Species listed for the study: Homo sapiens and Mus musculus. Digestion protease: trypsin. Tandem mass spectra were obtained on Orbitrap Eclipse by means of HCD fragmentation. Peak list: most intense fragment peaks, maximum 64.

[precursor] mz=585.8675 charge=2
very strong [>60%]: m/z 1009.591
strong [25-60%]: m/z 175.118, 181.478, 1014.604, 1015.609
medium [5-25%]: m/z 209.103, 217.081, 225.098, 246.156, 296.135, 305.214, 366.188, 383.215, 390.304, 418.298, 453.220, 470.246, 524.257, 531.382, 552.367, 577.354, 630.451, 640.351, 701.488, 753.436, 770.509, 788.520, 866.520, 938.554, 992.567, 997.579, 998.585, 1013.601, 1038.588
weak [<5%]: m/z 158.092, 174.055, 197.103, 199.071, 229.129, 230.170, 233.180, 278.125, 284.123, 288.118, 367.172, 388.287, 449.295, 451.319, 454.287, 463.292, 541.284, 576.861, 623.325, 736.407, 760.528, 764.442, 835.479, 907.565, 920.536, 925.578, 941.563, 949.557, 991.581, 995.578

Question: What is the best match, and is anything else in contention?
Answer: (tmtpro)-LLVASHAR
Conf.: 0.99

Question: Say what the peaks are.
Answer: [(158.092, "y1-NH3"), (175.118, "y1"), (229.129, "y2-NH3"), (246.156, "y2"), (278.125, "int ASH-H2O"), (296.135, "int ASH"), (305.214, "whole tag"), (366.188, "y3-NH3"), (367.172, "int ASHA"), (383.215, "y3"), (390.304, "a1"), (418.298, "b1"), (453.220, "y4-NH3"), (454.287, "b6-H2O^2"), (463.292, "b6^2"), (470.246, "y4"), (524.257, "y5-NH3"), (531.382, "b2"), (541.284, "y5"), (576.861, "precursor-H2O^2"), (577.354, "precursor-NH3^2"), (623.325, "y6-NH3"), (630.451, "b3"), (640.351, "y6"), (701.488, "b4"), (736.407, "y7-NH3"), (753.436, "y7"), (760.528, "a5"), (770.509, "b5-H2O"), (788.520, "b5"), (907.565, "b6-H2O"), (925.578, "b6")]

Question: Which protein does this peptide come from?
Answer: E3 ubiquitin-protein ligase UBR4 (Ubr4, A2AN08, Mus musculus), residues 5059 to 5066.

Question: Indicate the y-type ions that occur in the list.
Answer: y1, y2, y3, y4, y5, y6 and y7.

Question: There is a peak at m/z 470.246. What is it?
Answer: The annotation at m/z 470.246 is y4, which stands for the last 4 residues (SHAR), charge 1+.

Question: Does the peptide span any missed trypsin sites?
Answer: No.